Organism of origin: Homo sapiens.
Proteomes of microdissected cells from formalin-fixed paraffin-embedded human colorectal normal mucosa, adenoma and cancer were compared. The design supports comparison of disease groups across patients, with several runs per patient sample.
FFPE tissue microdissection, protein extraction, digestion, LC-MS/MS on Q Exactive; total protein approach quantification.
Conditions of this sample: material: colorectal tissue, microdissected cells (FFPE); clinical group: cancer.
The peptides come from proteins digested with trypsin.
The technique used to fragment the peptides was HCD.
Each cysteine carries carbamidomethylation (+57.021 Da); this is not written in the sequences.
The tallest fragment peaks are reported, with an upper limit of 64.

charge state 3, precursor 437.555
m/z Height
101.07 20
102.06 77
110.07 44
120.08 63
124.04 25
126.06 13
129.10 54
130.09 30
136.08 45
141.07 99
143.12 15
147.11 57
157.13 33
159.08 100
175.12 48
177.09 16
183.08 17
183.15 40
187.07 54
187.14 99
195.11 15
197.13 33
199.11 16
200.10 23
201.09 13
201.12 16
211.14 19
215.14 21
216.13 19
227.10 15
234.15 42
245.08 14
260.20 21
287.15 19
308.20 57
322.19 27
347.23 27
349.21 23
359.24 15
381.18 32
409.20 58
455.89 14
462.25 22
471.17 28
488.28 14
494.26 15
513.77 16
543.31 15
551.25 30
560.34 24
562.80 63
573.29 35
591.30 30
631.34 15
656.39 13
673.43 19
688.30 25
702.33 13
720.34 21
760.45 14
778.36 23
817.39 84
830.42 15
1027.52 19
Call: GEPPLPEEDLSK
Est. probability: 99%
Other possibilities: none close
Mods: none | Monoisotopic mass: 1309.6402 Da | Bond coverage: 9 of 11 | Protein: Eukaryotic translation initiation factor 3 subunit H (EIF3H, O15372) | Residues the ladder does not order: G1-E2
Annotated peaks: 102.06 = imm E, 129.10 = y1-18, 130.09 = y1-17, 147.11 = y1, 159.08 = a2, 187.07 = b2, 216.13 = y2-18, 234.15 = y2, 287.15 = y5-18^2+, 308.20 = int(PPL), 347.23 = y3, 381.18 = b4, 409.20 = y7^2+, 462.25 = y4, 471.17 = int(PEED), 494.26 = b5, 562.80 = y10^2+, 573.29 = y5-18, 591.30 = y5, 702.33 = y6-18, 720.34 = y6, 817.39 = y7